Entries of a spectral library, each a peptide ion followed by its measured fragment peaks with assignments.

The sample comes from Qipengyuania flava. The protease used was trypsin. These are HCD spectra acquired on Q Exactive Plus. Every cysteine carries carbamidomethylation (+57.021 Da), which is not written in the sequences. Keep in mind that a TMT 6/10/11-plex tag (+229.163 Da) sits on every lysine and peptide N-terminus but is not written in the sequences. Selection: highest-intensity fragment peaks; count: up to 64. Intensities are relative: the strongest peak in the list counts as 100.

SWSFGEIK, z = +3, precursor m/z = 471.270
102.055;14.6 immonium E
103.054;5.3
120.072;1.6
120.081;79.2 immonium F
136.075;3.9
141.066;4.2
159.077;5.7 internal-GE-CO
162.091;1.3
170.045;5.8
187.071;11.3 internal-GE
197.128;8.3
205.096;1.3 internal-FG
207.112;1.1
230.170;18.9 whole tag
245.183;2.9 y2++
248.180;2.6
277.116;4.4
289.206;2.8 a1+
301.658;1.4
305.110;4.6
317.202;12.2 b1+
331.253;2.4
359.248;2.6 y1-NH3+
375.272;5.5
376.275;100.0 y1+
386.258;1.3
400.274;1.2
443.245;2.7
460.272;1.4
461.255;3.9
475.287;7.5 a2+
485.276;1.2
488.358;2.5
489.359;47.1 y2+
503.281;14.2 b2+
560.306;2.7
562.317;11.9 a3+
572.302;21.6 b3-H2O+
589.310;2.6
590.312;44.7 b3+
600.388;3.2 y3-H2O+
614.293;1.2
618.400;7.5 y3+
636.426;2.6
657.411;4.4 y4-H2O+
675.423;19.6 y4+
709.385;8.1 a4+
719.362;2.9
737.379;8.8 b4+
766.408;1.1 a5+
794.401;19.2 b5+
844.423;1.1
895.448;6.4 a6+
923.442;15.5 b6+
Conf.: very high